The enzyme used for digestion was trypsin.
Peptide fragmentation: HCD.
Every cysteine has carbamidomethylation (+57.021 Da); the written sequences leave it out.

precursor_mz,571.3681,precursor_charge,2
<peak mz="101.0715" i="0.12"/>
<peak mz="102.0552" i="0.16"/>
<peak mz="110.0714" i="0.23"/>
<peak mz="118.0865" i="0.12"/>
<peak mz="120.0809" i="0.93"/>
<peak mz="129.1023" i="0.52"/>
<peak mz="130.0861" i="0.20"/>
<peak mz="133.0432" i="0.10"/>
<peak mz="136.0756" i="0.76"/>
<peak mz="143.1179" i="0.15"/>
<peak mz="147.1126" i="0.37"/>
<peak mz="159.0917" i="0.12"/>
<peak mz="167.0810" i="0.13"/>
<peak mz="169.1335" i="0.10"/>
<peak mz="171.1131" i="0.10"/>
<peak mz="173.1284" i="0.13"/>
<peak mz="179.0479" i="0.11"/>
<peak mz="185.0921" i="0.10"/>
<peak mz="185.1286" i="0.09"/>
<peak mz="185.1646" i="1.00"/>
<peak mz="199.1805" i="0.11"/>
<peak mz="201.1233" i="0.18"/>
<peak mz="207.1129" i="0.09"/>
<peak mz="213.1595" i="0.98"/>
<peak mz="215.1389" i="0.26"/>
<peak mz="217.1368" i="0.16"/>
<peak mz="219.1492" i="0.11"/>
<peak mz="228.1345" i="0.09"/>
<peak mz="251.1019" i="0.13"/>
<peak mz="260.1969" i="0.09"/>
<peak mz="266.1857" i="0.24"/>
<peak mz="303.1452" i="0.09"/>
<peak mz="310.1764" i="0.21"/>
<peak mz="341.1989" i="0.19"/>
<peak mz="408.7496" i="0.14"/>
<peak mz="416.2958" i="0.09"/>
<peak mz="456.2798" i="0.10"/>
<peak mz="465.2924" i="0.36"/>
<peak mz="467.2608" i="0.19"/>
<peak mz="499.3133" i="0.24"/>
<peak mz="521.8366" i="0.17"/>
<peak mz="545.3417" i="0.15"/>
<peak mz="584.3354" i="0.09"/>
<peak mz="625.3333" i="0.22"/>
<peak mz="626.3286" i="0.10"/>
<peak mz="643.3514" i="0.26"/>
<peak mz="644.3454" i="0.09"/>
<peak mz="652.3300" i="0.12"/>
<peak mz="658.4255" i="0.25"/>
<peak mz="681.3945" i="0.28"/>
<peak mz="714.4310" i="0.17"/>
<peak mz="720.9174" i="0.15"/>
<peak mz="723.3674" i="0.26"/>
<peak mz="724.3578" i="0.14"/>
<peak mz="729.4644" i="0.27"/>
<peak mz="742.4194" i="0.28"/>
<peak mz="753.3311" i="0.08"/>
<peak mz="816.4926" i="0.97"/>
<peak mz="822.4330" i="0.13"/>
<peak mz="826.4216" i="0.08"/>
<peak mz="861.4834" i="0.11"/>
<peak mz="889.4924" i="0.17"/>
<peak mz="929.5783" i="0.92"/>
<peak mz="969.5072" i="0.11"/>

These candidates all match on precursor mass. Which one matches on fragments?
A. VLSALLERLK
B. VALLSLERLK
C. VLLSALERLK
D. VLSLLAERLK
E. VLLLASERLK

C, that is, VLLSALERLK. Matches among the b and y ions: 9 for A, 7 for B, 12 for C, 9 for D and 10 for E.

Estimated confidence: 0.99
Peak labels:
* 185.16 = a2
* 213.16 = b2
* 816.49 = y7
* 929.58 = y8
* 129.10 = y1-H2O
* 147.11 = y1
* 465.29 = y8^2
* 729.46 = y6
* 658.43 = y5
* 130.09 = y1-NH3
* 521.84 = y9^2
* 102.06 = imm(E)
* 545.34 = y4
* 408.75 = y7^2
* 416.30 = y3
* 260.20 = y2